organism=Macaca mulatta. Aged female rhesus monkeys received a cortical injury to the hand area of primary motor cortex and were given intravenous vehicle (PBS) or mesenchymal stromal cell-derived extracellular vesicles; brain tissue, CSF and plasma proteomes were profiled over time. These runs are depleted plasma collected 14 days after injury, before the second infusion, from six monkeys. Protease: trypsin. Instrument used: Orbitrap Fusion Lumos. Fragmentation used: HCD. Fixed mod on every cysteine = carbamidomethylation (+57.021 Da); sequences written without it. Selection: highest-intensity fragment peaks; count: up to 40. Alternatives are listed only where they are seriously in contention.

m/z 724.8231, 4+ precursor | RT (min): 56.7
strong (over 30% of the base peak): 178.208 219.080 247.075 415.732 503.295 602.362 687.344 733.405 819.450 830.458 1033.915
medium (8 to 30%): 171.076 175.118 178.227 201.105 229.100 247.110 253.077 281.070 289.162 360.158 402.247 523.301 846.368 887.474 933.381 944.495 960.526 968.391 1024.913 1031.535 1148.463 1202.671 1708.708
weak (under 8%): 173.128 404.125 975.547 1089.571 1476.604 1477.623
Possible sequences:
- DMICAGEKEGGKDACAGDSGGPMVTLNR (highly likely, 90%)
Formula: C114H190N36O44S4; Calculated mass: 2895.2619 Da; Intensity explained: 70%; Bond coverage: 13 of 27; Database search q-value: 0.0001; Protein match: Mannan-binding lectin serine protease 1 (MASP1, A0A5F8A9D1); Organism: Macaca mulatta; Precursor neutral mass: 2895.263 Da; Residues whose order the peaks leave open: D1-M2, C4-G11, K12-D18
Marked peaks:
y1 175.12
y2 289.16
y3 402.25
y4 503.30
y5 602.36
y6 733.41
y7 830.46
y7^2+ 415.73
y8 887.47
y9 944.50
y10 1031.54
y25^3+ 846.37
b2 247.08
b3 360.16
b11 1148.46
b18^2+ 933.38
b21^2+ 1033.92
b19-17^2+ 968.39
b21-18^2+ 1024.91
a2 219.08
int. PM-28 201.11
int. PM 229.10
int. CAGD 404.13